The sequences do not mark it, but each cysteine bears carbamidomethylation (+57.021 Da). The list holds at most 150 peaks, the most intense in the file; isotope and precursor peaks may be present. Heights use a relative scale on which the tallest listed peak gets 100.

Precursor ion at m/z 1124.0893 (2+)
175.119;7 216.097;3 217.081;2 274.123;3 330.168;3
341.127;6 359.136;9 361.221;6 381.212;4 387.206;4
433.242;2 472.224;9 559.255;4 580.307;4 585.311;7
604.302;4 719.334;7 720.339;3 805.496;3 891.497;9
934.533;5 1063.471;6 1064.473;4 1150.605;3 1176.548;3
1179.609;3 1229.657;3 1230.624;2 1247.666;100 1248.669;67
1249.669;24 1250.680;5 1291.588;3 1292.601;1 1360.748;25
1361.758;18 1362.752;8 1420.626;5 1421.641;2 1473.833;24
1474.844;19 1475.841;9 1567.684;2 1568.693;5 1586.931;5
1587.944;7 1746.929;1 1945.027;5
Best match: SQSPTCILLPSEELYQLIR
Posterior probability: 99%
Formula: C99H163N25O32S; Neutral mass: 2246.164 Da; Stretches of unproven order: S1-Q2, P4-T5, S11-E12, L14-I18
Annotation: [(175.119, "y1"), (805.496, "y6"), (934.533, "y7"), (1150.605, "y9"), (1247.666, "y10"), (1360.748, "y11"), (1473.833, "y12"), (1586.931, "y13"), (1746.929, "y14"), (1945.027, "y16"), (216.097, "b2"), (1229.657, "y10-H2O"), (1230.624, "y10-NH3"), (217.081, "internal SE"), (274.123, "internal CI"), (341.127, "internal PTC-H2O"), (359.136, "internal PTC"), (387.206, "internal CIL"), (472.224, "internal PTCI"), (1248.669, "y10 M+1"), (1249.669, "y10 M+2"), (1250.680, "y10 M+3"), (1361.758, "y11 M+1"), (1362.752, "y11 M+2"), (1474.844, "y12 M+1"), (1475.841, "y12 M+2"), (1587.944, "y13 M+1")]

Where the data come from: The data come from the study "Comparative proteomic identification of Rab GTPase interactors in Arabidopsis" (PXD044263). Sample source (organism): Arabidopsis thaliana. Sample conditions: strain: Col-0; material: roots; treatment: naphthyl acetic acid; dose: 5 µM; time: 3 days after treatment (17 days growth); medium: 0.3x Murashige and Skoog, 1% sucrose, liquid; extract: anti-GFP co-immunoprecipitation of crosslinked microsomes. Enzymatic digestion was performed using trypsin. Recorded on Q Exactive.